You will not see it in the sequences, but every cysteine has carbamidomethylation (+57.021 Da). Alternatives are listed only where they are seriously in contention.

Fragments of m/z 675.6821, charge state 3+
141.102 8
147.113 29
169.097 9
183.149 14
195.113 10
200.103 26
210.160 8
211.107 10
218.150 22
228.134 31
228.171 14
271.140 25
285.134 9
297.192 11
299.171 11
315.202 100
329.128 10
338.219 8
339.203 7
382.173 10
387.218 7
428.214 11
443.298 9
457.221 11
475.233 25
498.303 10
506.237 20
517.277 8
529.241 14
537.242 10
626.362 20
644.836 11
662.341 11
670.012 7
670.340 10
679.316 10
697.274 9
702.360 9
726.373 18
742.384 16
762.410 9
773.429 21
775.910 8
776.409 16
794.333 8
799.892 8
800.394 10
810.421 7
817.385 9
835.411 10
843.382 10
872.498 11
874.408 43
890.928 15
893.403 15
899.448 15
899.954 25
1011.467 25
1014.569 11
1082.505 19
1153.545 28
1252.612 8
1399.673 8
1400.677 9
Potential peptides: {"KVQAAQFVAAHGDQVCPAK": 0.99}
Chemical formula: C88H141N27O26S | Precursor mass error: -0.8 ppm | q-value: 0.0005 | Source protein: Alkyl hydroperoxide reductase C (ahpC, L7VM01) | Location: 151-169 | Organism: Thermoclostridium stercorarium | Order not fixed by the main ion series: K1-V2
Assigned peaks: y3 at 315.202; y8 at 874.408; int. VQ at 228.134; y1 at 147.113; y11 at 1153.545; int. QA at 200.103; int. QAA at 271.140; y4 at 475.233; y9 at 1011.467; y2 at 218.150; b7 at 773.429; b6 at 626.362; y9^2 at 506.237; y10 at 1082.505; b14^2 at 726.373; y17-NH3^2 at 890.928; b2 at 228.171; int. VQA at 299.171; y3-H2O at 297.192; b13^2 at 662.341; y4-H2O at 457.221; b10 at 1014.569; b8 at 872.498; y16^2 at 835.411; y15^2+i at 800.394; int. CPA at 329.128; b5 at 498.303; parent-NH3^3+i at 670.340; y13+i at 1400.677; int. PA at 169.097; y6 at 702.360; y7 at 817.385; int. PA-CO at 141.102; y12 at 1252.612; b15^2 at 775.910; b2-H2O at 210.160; y15^2 at 799.892; y13 at 1399.673; b3-H2O at 338.219; b3-NH3 at 339.203; b7^2 at 387.218; parent-NH3^3 at 670.012

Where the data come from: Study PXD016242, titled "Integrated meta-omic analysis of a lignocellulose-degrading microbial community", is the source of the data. Conditions of this sample: organism: SEM1b microbial consortium (Ruminiclostridium thermocellum, Coprothermobacter proteolyticus, Methanothermobacter thermautotrophicus and others); material: cells from culture; medium: spruce cellulose medium; time: 13 h. For digestion, trypsin was used. Mass spectrometer: Q Exactive. Fragmentation method: HCD.